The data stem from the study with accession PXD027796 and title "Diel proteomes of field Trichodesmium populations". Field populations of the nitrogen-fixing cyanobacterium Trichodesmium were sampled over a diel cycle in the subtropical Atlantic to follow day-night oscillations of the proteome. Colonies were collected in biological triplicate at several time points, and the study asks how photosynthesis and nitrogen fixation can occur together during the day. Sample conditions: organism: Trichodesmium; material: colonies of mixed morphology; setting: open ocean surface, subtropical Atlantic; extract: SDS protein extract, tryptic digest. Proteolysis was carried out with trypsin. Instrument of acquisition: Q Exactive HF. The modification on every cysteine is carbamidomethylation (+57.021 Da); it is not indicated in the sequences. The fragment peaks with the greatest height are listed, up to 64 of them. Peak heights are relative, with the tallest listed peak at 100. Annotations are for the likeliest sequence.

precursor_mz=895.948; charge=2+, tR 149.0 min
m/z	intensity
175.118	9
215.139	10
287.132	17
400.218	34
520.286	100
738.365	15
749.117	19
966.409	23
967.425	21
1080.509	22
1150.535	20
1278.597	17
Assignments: 175.118 -> y1 | 520.286 -> y4 | 966.409 -> y8 | 1150.535 -> y10 | 1278.597 -> y11 | 400.218 -> b4 | 287.132 -> internal SQA
Top hit: LSQALQALSDEDPTFR
Confidence: 90%
PTMs: none
Calculated monoisotopic mass: 1789.8846 Da
Intensity explained: 72%
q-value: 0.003
Neutral mass: 1789.881 Da
Order not fixed by the main ion series: L1-A4, A7-L8, S9-D12, P13-F15